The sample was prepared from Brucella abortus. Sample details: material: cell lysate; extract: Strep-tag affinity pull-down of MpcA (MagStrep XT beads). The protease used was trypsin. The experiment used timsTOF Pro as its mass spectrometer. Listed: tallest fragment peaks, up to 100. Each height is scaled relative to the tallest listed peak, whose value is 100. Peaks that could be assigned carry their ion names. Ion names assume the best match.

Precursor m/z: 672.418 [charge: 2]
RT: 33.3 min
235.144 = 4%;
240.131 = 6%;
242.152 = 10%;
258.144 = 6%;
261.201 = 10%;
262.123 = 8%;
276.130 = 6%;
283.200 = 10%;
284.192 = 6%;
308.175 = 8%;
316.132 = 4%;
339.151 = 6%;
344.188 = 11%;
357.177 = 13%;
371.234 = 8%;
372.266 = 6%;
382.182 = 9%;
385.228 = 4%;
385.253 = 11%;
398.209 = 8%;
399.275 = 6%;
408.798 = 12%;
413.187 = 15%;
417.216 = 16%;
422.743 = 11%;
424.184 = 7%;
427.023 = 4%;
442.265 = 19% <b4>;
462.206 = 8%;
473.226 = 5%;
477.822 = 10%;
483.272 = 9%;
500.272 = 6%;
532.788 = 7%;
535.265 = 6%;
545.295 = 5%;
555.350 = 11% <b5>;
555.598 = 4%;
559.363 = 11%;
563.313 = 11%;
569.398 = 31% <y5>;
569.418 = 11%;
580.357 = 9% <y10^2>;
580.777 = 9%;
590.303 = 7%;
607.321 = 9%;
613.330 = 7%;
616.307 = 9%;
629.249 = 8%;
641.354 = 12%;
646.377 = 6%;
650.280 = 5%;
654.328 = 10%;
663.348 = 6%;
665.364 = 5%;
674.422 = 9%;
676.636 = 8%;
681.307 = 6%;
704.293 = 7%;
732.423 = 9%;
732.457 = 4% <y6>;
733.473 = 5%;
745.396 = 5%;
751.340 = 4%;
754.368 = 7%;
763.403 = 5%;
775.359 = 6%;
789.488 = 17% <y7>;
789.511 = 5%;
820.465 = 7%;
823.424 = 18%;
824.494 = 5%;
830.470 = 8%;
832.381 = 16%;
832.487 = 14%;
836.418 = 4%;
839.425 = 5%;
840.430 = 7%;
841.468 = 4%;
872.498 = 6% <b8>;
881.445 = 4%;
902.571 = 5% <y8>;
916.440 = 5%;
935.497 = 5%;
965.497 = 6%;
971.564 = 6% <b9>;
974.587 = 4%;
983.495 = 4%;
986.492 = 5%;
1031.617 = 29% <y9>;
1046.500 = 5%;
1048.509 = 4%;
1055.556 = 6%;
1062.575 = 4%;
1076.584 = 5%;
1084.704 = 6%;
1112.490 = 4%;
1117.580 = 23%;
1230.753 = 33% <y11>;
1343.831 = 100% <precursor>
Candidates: {"IAKEIGYPVIIK": "99%"}
Modifications: none
Molecular formula: C65H110N14O16
Calculated mass: 1342.8224 Da
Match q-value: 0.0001
Taxon: Brucella abortus
Neutral mass: 1342.821 Da
Residues the ladder does not order: I10-K12